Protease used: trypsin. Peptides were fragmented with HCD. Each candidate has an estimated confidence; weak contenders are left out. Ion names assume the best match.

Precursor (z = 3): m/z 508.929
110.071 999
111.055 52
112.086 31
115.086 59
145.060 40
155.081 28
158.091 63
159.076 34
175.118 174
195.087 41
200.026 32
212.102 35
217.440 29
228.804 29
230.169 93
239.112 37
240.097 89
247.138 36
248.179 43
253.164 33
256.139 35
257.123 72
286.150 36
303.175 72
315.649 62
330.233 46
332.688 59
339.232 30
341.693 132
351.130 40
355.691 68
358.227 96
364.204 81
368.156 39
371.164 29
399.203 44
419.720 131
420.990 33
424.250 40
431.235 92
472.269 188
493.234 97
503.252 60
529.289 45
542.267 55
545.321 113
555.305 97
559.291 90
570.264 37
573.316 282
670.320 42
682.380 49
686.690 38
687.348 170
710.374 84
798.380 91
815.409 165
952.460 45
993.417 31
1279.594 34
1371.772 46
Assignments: 110.071 [immonium H], 112.086 [immonium R-NH3], 158.091 [y1-NH3+], 175.118 [y1+], 230.169 [tag ion], 239.112 [internal TH], 257.123 [internal QQ], 286.150 [y2-NH3+], 303.175 [y2+], 330.233 [a1+], 355.691 [b4++], 358.227 [b1+], 419.720 [b5++], 431.235 [y3+], 472.269 [b2+], 503.252 [precursor-NH3+++], 542.267 [y4-NH3+], 545.321 [a3+], 555.305 [b3-H2O+], 559.291 [y4+], 573.316 [b3+], 670.320 [y5-NH3+], 682.380 [a4+], 687.348 [y5+], 710.374 [b4+], 798.380 [y6-NH3+], 815.409 [y6+], 952.460 [y7+]
Proposed peptides: {"(+229.16)-QNTHQQQQQR": "99%"}
PTMs: a TMT 6/10/11-plex tag on the N-terminus
Elemental formula: C58[13C]4H102N23[15N]O21
Monoisotopic mass: 1523.7756 Da
Intensity explained: 70%
Bond coverage: 9 of 9
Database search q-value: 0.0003
Order not shown by the fragments: none